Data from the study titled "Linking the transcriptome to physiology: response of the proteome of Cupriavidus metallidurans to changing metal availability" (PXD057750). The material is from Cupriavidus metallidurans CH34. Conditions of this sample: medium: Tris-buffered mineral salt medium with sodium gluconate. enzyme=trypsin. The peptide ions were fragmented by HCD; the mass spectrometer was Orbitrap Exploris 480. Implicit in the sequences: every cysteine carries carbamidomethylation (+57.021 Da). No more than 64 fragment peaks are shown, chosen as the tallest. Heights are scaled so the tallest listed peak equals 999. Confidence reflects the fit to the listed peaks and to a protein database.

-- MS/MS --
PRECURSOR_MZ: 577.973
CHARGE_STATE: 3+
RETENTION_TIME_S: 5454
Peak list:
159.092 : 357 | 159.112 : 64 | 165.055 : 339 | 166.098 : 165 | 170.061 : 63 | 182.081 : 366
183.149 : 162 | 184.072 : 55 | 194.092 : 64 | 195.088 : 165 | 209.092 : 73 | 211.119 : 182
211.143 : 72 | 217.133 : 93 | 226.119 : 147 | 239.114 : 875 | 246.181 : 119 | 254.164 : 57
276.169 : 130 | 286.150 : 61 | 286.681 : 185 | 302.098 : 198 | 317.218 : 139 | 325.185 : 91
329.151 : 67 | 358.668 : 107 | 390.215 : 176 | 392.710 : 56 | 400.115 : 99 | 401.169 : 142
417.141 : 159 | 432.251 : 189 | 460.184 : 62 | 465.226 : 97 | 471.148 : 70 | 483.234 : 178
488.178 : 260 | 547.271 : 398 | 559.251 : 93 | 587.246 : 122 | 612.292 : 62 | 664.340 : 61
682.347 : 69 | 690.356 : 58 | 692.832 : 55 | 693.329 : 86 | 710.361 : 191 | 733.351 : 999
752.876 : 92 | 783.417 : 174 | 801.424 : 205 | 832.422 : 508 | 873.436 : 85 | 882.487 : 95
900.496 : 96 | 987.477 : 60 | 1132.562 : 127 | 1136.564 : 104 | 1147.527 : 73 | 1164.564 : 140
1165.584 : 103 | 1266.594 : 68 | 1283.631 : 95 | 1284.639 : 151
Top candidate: FKNPIGGSVVWDDAVK (0.99)
Modifications: none; Calculated mass: 1730.8992 Da; Explained intensity: 48%; From protein: Glutamate--tRNA ligase (gltX, Q1LLF7); Protein positions: 148-163; Neutral mass: 1730.897 Da; Order taken from the database: F1-K2, P4-I5, G6-S8, V15-K16
Peak assignments: W immonium (159.092), y(3)^2 (159.112), y(2) (246.181), b(2) (276.169), internal DDA (302.098), y(3) (317.218), internal NPI (325.185), y(6)-NH3^2 (358.668), b(3) (390.215), b(8)-NH3^2 (392.710), internal DDAV (401.169), internal WDD (417.141), y(4) (432.251), internal WDDA (488.178), y(5) (547.271), y(6) (733.351), b(8)-H2O (783.417), b(8) (801.424), y(7) (832.422), b(9)-H2O (882.487), b(9) (900.496), y(11) (1132.562), b(12)-NH3 (1283.631)